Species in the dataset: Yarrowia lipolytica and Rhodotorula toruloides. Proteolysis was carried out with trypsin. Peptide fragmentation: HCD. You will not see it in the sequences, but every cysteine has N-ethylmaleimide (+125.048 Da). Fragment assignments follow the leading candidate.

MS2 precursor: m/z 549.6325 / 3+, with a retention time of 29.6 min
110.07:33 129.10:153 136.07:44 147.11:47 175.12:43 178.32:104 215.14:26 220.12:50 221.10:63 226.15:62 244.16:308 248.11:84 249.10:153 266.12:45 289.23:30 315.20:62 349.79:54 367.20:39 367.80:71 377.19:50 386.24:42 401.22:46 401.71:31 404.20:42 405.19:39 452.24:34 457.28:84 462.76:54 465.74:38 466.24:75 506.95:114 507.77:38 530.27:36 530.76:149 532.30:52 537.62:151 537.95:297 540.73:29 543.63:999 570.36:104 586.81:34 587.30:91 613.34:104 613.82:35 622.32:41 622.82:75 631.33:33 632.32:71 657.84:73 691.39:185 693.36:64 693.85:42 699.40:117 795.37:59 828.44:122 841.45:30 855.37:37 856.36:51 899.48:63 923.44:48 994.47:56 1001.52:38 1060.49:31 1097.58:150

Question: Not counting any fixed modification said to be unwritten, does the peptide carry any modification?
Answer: No, none to report.

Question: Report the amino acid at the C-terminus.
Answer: Lysine, K.

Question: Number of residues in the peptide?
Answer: The peptide is 16 residues long.

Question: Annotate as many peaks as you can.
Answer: y1+ (147.11), y2+ (244.16), y3+ (315.20), y4+ (386.24), y5+ (457.28), y6+ (570.36), y7+ (699.40), y8+ (828.44), y9+ (899.48), y11+ (1097.58), y12++ (613.34), y14++ (691.39), y15+++ (506.95), b2+ (266.12), b12++ (631.33), y1-H2O+ (129.10), y2-H2O+ (226.15), b2-H2O+ (248.11), b2-NH3+ (249.10), b4-H2O+ (404.20), b4-NH3+ (405.19), b5-H2O+ (532.30), b8-H2O++ (401.22), b8-NH3++ (401.71), b9-H2O++ (465.74), b9-NH3++ (466.24), b10-NH3+ (1060.49), b10-H2O++ (530.27), b10-NH3++ (530.76), b11-H2O++ (586.81), b11-NH3++ (587.30), b12-H2O++ (622.32), b12-NH3++ (622.82), b13-H2O++ (657.84), b14-H2O++ (693.36), b14-NH3++ (693.85), parent-H2O+++ (543.63), H immonium (110.07)

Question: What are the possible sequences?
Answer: QHGVKPTAEELAAAPK
Est. probability: 99%
Also possible: nothing close